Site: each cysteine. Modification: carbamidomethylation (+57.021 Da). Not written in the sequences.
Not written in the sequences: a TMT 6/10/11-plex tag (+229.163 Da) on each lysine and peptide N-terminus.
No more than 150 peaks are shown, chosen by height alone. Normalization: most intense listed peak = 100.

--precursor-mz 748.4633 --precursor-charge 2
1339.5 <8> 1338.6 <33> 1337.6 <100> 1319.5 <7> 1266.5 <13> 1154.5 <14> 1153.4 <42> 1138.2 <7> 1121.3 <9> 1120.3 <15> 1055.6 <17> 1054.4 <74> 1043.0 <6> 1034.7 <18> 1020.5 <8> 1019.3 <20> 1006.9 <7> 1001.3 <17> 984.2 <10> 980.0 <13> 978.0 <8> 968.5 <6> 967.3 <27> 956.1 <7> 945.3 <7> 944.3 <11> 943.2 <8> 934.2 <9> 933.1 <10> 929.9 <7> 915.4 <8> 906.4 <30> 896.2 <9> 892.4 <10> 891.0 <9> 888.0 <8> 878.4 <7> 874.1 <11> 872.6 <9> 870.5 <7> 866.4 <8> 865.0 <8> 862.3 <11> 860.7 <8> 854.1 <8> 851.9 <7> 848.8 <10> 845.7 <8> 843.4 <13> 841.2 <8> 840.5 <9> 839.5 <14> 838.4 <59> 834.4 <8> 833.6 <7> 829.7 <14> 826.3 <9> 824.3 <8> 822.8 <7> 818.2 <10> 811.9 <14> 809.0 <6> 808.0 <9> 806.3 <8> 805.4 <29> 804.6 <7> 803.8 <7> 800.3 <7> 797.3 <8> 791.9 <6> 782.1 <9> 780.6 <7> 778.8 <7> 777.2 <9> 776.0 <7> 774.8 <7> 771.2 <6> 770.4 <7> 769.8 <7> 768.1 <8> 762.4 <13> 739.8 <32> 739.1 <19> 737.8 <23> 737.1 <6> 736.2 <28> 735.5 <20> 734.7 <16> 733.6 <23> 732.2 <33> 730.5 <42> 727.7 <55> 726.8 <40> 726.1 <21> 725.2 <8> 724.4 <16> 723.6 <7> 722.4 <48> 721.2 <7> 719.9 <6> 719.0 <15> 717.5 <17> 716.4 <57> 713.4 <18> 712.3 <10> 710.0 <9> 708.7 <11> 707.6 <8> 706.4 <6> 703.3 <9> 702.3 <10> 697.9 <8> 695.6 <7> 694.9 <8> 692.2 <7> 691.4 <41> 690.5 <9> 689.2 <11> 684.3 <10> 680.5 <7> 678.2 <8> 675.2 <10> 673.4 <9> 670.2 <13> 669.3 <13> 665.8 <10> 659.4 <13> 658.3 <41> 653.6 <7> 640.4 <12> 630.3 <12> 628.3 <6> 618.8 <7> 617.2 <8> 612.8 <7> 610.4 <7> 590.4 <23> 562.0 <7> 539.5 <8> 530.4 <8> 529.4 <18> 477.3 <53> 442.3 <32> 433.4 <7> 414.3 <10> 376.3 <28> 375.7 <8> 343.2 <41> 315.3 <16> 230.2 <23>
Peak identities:
y1 376.3
y2 477.3
y3 590.4
y4 691.4
y5 838.4
y6 967.3
y7 1054.4
y8 1153.4
b1 343.2
b2 442.3
b3 529.4
b4 658.3
b5 805.4
b6 906.4
b7 1019.3
y4-H2O 673.4
a1 315.3
a2 414.3
parent-H2O 2+ 739.8
b3 isotope 530.4
b4 isotope 659.4
y4 isotope 692.2
b5 isotope 806.3
y5 isotope 839.5
y6 isotope 968.5
b7 isotope 1020.5
y8 isotope 1154.5
Sequences that fit: {"LVSEFTITK": 0.99}
Molecular formula: C64[13C]8H120N12[15N]2O19
Monoisotopic mass: 1494.9063 Da
Precursor error: +3.8 ppm
Explained intensity: 31%
Bond coverage: 8 of 8
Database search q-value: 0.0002
Protein: Bile salt-activated lipase (CEL, P19835)
Observed mass: 1494.912 Da
Residues whose order the peaks leave open: none

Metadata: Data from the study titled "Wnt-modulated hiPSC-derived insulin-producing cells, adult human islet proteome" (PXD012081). Species sampled: Homo sapiens. Sample details: run type: fraction series; material: hiPSC-derived pancreatic endocrine cells and adult pancreatic islets (mixed in TMT pool); extract: basic pH reversed-phase peptide fraction. Protein digestion was performed with trypsin. Fragmentation was carried out by CID, with Orbitrap Fusion as the instrument. The fragment scans are low resolution (about ±0.5 m/z).